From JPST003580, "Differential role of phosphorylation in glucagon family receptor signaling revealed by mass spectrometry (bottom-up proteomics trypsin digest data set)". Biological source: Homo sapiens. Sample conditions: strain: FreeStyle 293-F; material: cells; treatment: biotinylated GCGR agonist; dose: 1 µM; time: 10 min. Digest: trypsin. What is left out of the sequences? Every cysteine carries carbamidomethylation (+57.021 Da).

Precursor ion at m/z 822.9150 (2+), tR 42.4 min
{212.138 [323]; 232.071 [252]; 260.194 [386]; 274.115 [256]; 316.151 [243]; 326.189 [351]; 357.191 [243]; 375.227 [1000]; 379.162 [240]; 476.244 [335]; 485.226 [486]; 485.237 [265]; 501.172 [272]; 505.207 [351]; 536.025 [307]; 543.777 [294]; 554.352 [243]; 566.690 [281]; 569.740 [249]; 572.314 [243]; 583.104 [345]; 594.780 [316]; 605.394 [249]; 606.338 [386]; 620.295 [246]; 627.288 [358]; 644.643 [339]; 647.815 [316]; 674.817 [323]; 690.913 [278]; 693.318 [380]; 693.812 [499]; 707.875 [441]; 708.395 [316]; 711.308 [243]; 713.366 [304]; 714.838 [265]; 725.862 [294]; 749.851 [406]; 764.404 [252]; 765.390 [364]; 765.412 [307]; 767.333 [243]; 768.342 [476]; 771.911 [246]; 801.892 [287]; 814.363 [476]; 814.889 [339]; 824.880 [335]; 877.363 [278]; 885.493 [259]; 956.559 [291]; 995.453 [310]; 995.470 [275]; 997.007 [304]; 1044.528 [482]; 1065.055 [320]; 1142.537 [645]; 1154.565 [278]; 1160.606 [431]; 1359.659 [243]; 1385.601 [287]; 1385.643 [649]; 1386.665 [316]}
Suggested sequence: ACPRPEGLNFQDLK
Est. probability: 0.99
PTMs: only the fixed ones; Molecular formula: C71H113N21O22S; Monoisotopic mass: 1643.8090 Da; Error: +3.9 ppm; Protein: Replication protein A 32 kDa subunit (RPA2, P15927); Protein's organism: Homo sapiens; Precursor neutral mass: 1643.815 Da; Order not fixed by the main ion series: A1-C2, P3-R4, P5-G7
Peak annotations:
232.07: b2
260.19: y2
375.23: y3
485.23: b4
627.29: b11-NH3²⁺
693.32: b12²⁺
749.85: b13²⁺
764.40: y6
768.34: b7
995.47: b9
1142.54: b10
1160.61: y10
1385.64: b12